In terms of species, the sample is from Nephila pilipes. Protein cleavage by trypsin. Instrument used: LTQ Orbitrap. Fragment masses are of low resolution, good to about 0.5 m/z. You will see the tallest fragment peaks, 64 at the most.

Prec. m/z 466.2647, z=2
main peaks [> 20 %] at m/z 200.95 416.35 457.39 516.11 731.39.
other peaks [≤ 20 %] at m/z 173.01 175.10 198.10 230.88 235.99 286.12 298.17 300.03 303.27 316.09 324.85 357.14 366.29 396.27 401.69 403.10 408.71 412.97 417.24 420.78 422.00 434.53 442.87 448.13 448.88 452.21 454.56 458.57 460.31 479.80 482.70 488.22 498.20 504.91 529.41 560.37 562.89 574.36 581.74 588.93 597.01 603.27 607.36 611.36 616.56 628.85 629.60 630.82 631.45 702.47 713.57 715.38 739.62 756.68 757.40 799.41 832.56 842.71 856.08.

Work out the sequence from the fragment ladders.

The precursor's neutral mass is 930.515 Da, given m/z 466.2647 and charge 2+.

y ions, from the C-terminus, starting at water plus a proton (19.018):
y1 175.10: +156.08 = R
y2 303.27: +128.17 = K/Q
y3 416.35: +113.08 = L/I
y4 529.41: +113.06 = L/I
y5 616.56: +87.15 = S
y6 731.39: +114.83 = D
y7 832.56: +101.17 = T
Whole peptide (MH+) minus the last y ion: 98.96 = V

b ladder from the N-terminus, baseline proton = 1.007:
b2 200.95: +199.94 = a gap that fits A + E, or L/I + S, or T + V (order open)
b3 316.09: +115.14 = D
b4 403.10: +87.01 = S
b5 516.11: +113.01 = L/I
b7 757.40: +241.29 = a gap that fits K/Q + L/I (order open)
From the final b ion to the whole peptide (MH+ minus water): 156.11 = R

Match = VTDSLIQR, mass (calc.) = 930.513 Da. The mass differences alone cannot distinguish L from I or K from Q.

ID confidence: 0.99
Marked peaks:
ion	m/z
a2	173.01
y1	175.10
b2	200.95
y2-17	286.12
b3-18	298.17
y2	303.27
b3	316.09
y6^2	366.29
b4	403.10
y3	416.35
y3 13C	417.24
parent-18^2	457.39
a5	488.22
b5-18	498.20
b5	516.11
y4	529.41
y5	616.56
y6	731.39
b7	757.40
y7	832.56